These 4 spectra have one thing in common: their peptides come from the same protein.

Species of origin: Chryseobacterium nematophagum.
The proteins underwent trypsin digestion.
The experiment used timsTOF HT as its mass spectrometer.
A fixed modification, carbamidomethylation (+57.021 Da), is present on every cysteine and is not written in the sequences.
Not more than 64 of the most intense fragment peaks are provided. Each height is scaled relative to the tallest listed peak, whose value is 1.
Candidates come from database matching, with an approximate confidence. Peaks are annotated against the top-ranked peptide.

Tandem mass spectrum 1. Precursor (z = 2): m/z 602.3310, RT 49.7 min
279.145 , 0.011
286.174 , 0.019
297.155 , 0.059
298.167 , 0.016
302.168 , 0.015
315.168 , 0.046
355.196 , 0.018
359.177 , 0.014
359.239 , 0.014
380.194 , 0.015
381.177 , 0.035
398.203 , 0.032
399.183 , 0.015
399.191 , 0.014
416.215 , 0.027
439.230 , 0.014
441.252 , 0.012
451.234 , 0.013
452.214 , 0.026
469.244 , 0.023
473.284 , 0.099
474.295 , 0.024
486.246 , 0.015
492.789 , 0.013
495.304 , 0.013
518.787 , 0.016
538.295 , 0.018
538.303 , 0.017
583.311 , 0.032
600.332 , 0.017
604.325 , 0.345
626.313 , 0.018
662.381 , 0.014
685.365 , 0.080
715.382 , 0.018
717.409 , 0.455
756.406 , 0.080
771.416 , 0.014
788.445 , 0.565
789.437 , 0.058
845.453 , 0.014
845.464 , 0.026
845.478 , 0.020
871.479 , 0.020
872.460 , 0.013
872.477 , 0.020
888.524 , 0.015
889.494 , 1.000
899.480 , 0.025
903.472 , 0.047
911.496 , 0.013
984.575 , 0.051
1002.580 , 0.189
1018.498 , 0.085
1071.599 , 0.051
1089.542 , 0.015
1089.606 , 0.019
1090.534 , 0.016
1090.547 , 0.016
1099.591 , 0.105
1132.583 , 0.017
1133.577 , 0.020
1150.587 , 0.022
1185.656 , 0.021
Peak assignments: 297.155 [b3-H2O]; 315.168 [b3]; 359.177 [int LMN]; 359.239 [y3]; 398.203 [b4-H2O]; 399.191 [b4-NH3]; 416.215 [b4]; 469.244 [b5-H2O]; 473.284 [y4]; 492.789 [y9-H2O++]; 583.311 [b6-NH3]; 600.332 [b6]; 604.325 [y5]; 717.409 [y6]; 771.416 [y7-NH3]; 788.445 [y7]; 871.479 [y8-H2O]; 872.460 [y8-NH3]; 872.477 [y8-H2O M+1]; 889.494 [y8]; 984.575 [y9-H2O]; 1002.580 [y9]; 1071.599 [y10-H2O]; 1089.606 [y10]
Peptide candidates:
1. NSLTALMNLAR, probability 99%

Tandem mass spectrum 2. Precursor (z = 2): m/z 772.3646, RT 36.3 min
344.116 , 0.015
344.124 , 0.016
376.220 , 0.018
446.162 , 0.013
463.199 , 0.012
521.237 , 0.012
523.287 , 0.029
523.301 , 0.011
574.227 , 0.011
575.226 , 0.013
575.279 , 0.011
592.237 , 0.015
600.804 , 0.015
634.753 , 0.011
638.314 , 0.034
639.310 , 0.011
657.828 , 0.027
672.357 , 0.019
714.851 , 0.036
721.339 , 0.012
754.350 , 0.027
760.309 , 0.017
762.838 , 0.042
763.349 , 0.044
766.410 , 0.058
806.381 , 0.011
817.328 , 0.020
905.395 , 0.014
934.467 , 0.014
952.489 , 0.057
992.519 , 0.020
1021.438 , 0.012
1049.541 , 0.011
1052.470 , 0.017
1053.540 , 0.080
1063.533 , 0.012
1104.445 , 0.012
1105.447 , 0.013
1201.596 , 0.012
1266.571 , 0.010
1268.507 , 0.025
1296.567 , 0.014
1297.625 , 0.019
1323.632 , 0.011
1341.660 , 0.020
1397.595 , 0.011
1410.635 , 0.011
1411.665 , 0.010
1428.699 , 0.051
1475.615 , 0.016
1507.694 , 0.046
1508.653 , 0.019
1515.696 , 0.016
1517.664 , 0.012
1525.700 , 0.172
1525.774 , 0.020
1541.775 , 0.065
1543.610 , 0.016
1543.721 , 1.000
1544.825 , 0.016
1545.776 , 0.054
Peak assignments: 344.124 [b3]; 376.220 [y3]; 523.287 [y4]; 574.227 [b5-H2O]; 592.237 [b5]; 600.804 [y9++]; 638.314 [y5]; 657.828 [y10++]; 714.851 [y11++]; 760.309 [b6-H2O]; 766.410 [y6]; 952.489 [y7]; 1021.438 [b8]; 1053.540 [y8]; 1296.567 [b10]; 1297.625 [y10-NH3]; 1411.665 [y11-NH3]; 1428.699 [y11]; 1543.721 [p]
Peptide candidates:
1. DNNFTWKDFQTK, probability 99%

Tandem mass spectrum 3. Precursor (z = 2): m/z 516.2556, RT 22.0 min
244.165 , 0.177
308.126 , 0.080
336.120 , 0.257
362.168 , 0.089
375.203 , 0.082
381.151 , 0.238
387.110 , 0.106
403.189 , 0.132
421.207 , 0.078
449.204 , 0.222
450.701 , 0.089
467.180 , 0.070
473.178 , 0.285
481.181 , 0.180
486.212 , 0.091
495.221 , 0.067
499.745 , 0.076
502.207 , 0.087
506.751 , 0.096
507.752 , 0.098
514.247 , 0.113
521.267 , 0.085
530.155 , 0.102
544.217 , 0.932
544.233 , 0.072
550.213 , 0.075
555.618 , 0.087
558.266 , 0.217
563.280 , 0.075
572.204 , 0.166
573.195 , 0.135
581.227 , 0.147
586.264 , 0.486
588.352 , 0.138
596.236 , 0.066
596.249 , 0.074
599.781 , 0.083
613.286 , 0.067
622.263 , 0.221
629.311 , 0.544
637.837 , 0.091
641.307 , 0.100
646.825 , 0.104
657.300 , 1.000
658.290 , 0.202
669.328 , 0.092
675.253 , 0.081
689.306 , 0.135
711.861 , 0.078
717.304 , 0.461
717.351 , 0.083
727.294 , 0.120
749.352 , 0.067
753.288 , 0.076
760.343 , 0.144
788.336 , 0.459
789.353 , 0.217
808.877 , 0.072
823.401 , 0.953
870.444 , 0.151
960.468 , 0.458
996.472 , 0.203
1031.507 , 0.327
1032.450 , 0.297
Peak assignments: 244.165 [y2]; 336.120 [int GDY]; 375.203 [y3]; 381.151 [b4]; 449.204 [int GDYI]; 473.178 [int HGDY]; 544.217 [b5]; 657.300 [b6]; 749.352 [y6-NH3]; 760.343 [a7]; 788.336 [b7]; 823.401 [y7]; 960.468 [y8]
Peptide candidates:
1. AHGDYIMPK, probability 99%

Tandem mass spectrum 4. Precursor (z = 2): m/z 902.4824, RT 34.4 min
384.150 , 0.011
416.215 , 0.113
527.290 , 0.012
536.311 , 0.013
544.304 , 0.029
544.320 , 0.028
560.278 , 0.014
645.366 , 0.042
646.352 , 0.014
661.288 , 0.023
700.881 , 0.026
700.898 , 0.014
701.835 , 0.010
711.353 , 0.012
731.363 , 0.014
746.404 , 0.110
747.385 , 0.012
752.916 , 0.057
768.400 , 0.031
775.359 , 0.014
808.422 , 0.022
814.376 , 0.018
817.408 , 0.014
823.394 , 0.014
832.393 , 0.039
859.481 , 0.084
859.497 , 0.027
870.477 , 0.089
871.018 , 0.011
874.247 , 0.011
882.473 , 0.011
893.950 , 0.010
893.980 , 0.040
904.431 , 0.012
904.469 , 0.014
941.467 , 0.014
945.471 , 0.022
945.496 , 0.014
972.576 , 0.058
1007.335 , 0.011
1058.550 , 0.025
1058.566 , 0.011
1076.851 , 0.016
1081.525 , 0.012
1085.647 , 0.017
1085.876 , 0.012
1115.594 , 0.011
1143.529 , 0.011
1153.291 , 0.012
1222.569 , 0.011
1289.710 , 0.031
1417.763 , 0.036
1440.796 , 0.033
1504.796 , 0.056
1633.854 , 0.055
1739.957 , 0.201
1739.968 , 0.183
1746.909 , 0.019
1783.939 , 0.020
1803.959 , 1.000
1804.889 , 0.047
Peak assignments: 416.215 [y4]; 527.290 [y5-NH3]; 544.304 [y5]; 645.366 [y6]; 700.881 [y13-NH3++]; 746.404 [y7]; 752.916 [y14++]; 808.422 [y15-H2O++]; 814.376 [b8-H2O]; 832.393 [b8]; 859.481 [y8]; 870.477 [p-CH4SO++]; 893.980 [p-NH3++]; 945.471 [b9]; 972.576 [y9]; 1058.550 [b10]; 1085.647 [y10]; 1289.710 [y12]; 1417.763 [y13]; 1440.796 [y14-CH4SO]; 1504.796 [y14]; 1633.854 [y15]; 1746.909 [y16]; 1803.959 [p]
Peptide candidates:
1. GIESQGM[+15.9949]LLLTTKPDGK, probability 99%

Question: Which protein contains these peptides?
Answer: Methionine--tRNA ligase (metG, A0A3M7LAG3).

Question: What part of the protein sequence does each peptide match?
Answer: AHGDYIMPK (311-319), DNNFTWKDFQTK (371-382), NSLTALMNLAR (441-451), GIESQGMLLLTTKPDGK (644-660).

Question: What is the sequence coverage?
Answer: 49 of 678 residues, which is 7%.